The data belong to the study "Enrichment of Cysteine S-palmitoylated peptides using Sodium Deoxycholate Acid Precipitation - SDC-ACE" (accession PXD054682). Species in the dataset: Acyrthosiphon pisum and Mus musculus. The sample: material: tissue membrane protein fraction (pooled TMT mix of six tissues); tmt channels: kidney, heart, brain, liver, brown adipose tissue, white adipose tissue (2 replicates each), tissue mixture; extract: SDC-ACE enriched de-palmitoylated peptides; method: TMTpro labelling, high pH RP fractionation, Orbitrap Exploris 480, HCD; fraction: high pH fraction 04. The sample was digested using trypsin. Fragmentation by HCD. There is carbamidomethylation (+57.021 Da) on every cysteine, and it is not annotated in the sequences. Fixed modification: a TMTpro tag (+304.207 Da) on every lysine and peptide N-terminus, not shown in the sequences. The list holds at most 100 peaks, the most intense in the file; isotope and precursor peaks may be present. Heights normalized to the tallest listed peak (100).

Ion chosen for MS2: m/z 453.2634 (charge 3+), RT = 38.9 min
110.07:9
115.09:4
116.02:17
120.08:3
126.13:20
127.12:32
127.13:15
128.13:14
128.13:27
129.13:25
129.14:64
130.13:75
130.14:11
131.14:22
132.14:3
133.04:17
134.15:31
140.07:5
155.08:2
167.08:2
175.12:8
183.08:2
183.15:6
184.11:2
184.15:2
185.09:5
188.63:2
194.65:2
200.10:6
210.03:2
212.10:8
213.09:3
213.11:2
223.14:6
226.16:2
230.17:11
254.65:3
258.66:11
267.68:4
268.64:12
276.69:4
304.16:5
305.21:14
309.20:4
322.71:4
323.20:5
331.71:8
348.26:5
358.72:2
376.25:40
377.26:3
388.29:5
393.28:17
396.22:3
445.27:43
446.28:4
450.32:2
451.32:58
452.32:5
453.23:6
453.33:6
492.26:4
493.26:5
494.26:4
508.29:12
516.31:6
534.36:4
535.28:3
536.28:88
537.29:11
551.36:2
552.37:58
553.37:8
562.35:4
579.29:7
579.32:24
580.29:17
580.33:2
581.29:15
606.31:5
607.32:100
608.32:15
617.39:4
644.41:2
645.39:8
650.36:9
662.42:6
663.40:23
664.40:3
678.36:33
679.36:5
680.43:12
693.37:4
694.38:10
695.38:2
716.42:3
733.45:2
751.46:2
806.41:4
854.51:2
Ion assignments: {"451.32": "y1", "226.16": "y1^2+", "552.37": "y2", "276.69": "y2^2+", "680.43": "y3", "751.46": "y4", "376.25": "b1", "536.28": "b2", "607.32": "b3", "678.36": "b4", "806.41": "b5", "534.36": "y2-18", "267.68": "y2-18^2+", "662.42": "y3-18", "663.40": "y3-17", "331.71": "y3-18^2+", "733.45": "y4-18", "348.26": "a1", "508.29": "a2", "579.32": "a3", "650.36": "a4", "200.10": "int(AQ)", "133.04": "immonium C(cam)", "305.21": "whole tag", "126.13": "reporter ion", "127.12": "reporter ion", "127.13": "reporter ion", "128.13": "reporter ion", "128.13": "reporter ion", "129.13": "reporter ion", "129.14": "reporter ion", "130.13": "reporter ion", "130.14": "reporter ion", "131.14": "reporter ion", "132.14": "reporter ion", "134.15": "reporter ion", "377.26": "b1 isotope", "452.32": "y1 isotope", "537.29": "b2 isotope", "553.37": "y2 isotope", "580.33": "a3 isotope", "608.32": "b3 isotope", "664.40": "y3-17 isotope", "679.36": "b4 isotope"}
ID: ACAAQTK (99%)
Chemical formula: C45[13C]14H102N12[15N]4O17S
Precursor error: +0.2 ppm
Intensity explained: 73%
Bond coverage: 6 of 6
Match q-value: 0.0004
Measured neutral mass: 1356.768 Da